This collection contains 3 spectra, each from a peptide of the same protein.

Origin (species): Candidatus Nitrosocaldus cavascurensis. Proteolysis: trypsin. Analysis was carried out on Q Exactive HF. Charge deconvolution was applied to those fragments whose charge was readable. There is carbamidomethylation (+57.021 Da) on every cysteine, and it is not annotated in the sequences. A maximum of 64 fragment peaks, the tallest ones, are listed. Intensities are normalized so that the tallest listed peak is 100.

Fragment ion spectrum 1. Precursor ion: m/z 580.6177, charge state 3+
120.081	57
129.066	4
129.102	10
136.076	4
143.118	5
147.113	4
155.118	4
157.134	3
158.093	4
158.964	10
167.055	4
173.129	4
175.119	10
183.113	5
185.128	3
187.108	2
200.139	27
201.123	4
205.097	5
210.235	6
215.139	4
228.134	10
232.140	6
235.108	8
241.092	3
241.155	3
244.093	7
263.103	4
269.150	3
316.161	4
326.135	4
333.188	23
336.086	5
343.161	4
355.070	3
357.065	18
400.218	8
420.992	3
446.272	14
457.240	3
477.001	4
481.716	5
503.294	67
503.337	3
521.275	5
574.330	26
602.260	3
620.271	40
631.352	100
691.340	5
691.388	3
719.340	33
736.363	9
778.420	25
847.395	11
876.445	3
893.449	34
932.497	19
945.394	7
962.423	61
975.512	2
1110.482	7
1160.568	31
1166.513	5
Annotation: y7 (631.352), y5 (503.294), b9 (962.423), imm(F) (120.081), b6 (620.271), y9 (893.449), b7 (719.340), internal VQ-28 (200.139), y6 (574.330), y8 (778.420), y3 (333.188), y4 (446.272), b8 (847.395), y1 (175.119), internal VQ (228.134), b4 (400.218), internal DF-28 (235.108), b9-17 (945.394), internal QD (244.093), y2 (232.140), a7 (691.340), b11 (1166.513), internal DGM(+31.99) (336.086), b9(2+) (481.716), internal FG (205.097), y1-17 (158.093), y3-17 (316.161), internal DF (263.103), internal IT (215.139), internal VQD (343.161), internal GA (129.066), b5 (457.240), b6-18 (602.260)
Sequences that fit:
1. KGVDGM(+31.99)VQDFGAGITGR | 0.90

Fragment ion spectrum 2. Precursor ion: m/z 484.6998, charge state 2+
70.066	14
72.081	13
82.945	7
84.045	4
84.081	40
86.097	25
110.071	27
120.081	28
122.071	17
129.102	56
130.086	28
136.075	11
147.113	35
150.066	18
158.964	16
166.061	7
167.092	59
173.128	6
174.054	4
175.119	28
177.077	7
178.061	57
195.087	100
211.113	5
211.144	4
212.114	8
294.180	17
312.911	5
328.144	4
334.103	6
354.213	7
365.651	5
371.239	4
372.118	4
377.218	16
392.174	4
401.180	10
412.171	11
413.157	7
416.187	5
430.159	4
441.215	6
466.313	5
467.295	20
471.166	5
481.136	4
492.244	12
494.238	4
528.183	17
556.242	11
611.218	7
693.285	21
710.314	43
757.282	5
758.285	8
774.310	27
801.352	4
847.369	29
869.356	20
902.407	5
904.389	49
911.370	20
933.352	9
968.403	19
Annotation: b2 (195.087), a2 (167.092), y1-18 (129.102), y5-64 (710.314), imm(K-17) (84.081), y1 (147.113), y6-64 (847.369), y1-17 (130.086), imm(F) (120.081), y5 (774.310), imm(H) (110.071), y6 (911.370), b4 (528.183), y2 (294.180), y3-64 (377.218), y4-64 (492.244), y4 (556.242), b6-64 (758.285), b3 (413.157), b2-18 (177.077), b5-64 (611.218), y3 (441.215), y5-17 (757.282), internal W(+31.99)DM(+15.99) (481.136)
Sequences that fit:
1. GHW(+31.99)DM(+15.99)FK | 0.90

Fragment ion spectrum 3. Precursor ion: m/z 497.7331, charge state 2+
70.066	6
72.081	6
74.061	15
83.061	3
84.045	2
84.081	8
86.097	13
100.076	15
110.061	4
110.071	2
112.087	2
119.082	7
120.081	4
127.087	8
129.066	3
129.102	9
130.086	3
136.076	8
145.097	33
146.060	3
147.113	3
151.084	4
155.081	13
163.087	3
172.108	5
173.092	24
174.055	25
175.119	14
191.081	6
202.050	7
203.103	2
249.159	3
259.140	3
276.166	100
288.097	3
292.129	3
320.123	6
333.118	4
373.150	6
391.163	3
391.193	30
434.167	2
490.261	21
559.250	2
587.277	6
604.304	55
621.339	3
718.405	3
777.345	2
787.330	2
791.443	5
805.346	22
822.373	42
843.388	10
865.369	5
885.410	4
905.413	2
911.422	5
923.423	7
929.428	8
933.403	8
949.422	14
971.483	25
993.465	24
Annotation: y2 (276.166), y5 (604.304), y6 (822.373), a2 (145.097), y3 (391.193), b2 (173.092), y6-17 (805.346), y4 (490.261), imm(T) (74.061), y1 (175.119), b2-18 (155.081), y7 (923.423), internal TW(+31.99) (320.123), b3-18 (373.150), y5-17 (587.277), imm(V) (72.081), internal W(+31.99)N (333.118), y2-17 (259.140), b3 (391.163), internal TW(+31.99)-28 (292.129), internal TW(+31.99)N (434.167), imm(R-17) (112.087), y7-18 (905.413)
Sequences that fit:
1. ATW(+31.99)NVDTR | 0.90

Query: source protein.
Peptide/opine/nickel ABC uptake transporter, substrate-binding protein (NCAV_0776, A0A2K5AQR5).

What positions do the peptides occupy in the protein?
KGVDGMVQDFGAGITGR (355-371), ATWNVDTR (433-440), GHWDMFK (686-692).

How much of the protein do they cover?
Covered residues: 32/954 (3%).